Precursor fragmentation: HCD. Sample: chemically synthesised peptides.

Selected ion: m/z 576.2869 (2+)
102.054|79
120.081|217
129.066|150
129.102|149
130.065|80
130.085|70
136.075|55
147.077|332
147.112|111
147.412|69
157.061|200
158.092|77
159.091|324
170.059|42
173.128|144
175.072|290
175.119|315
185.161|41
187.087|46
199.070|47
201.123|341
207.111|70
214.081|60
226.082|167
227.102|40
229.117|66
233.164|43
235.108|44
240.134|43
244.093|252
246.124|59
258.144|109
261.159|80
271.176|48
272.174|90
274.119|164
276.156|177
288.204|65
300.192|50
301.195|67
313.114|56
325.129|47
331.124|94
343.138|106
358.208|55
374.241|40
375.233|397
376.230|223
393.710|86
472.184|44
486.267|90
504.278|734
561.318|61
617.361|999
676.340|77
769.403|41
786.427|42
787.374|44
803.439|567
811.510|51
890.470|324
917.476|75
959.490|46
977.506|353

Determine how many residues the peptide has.
10 amino acid residues.

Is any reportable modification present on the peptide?
No, there is none to report.

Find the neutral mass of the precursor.
1150.559 Da = 2 × (m/z − 1.00728).

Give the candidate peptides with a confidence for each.
SSSSWIESLR [very high]

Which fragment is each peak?
617.361 y5, 504.278 y4, 803.439 y6, 375.233 y3, 977.506 y8, 201.123 int. SL, 147.077 a2, 890.470 y7, 159.091 imm W, 175.119 y1, 175.072 b2, 244.093 b3-H2O, 157.061 b2-H2O, 274.119 int. SW, 173.128 int. SL-CO, 331.124 b4-H2O, 486.267 y4-H2O, 393.710 y6-NH3 2+, 102.054 imm E, 158.092 y1-NH3, 288.204 y2, 246.124 int. SW-CO, 358.208 y3-NH3, 271.176 y2-NH3, 959.490 y8-H2O

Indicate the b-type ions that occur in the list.
b2.

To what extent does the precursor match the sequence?
From the calculated m/z, 576.2882, an error of -2.3 ppm follows.

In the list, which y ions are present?
y1, y2, y3, y4, y5, y6, y7 and y8.